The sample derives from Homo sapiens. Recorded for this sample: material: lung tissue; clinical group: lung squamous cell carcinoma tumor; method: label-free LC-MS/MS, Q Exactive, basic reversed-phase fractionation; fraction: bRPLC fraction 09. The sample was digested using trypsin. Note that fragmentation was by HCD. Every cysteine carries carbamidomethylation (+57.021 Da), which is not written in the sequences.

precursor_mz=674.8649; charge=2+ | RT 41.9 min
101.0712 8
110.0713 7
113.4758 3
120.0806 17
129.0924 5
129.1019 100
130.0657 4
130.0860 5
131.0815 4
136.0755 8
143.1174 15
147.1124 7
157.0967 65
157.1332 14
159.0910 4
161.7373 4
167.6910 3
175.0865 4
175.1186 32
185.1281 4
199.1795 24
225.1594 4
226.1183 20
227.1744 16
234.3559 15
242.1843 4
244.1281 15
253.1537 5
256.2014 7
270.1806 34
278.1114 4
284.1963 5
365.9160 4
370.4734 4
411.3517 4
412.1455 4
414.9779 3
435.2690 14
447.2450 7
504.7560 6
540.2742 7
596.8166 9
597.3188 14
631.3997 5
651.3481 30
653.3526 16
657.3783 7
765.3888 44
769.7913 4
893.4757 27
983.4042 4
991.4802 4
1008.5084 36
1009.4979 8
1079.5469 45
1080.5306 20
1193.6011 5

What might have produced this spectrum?
(carb)-LLADKNSELFR
How sure: secure, 99%
Other candidates: none found

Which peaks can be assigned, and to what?
* 175.1186 = y1
* 435.2690 = y3
* 651.3481 = y5
* 765.3888 = y6
* 893.4757 = y7
* 447.2450 = y7^2
* 1008.5084 = y8
* 504.7560 = y8^2
* 1079.5469 = y9
* 540.2742 = y9^2
* 596.8166 = y10^2
* 157.0967 = b1
* 270.1806 = b2
* 991.4802 = y8-NH3
* 129.1019 = a1
* 242.1843 = a2
* 157.1332 = int(LA-CO)
* 185.1281 = int(LA)
* 244.1281 = int(DK)
* 120.0806 = immonium F

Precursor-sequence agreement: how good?
Taking 674.8646 as the calculated m/z, the error equals +0.4 ppm.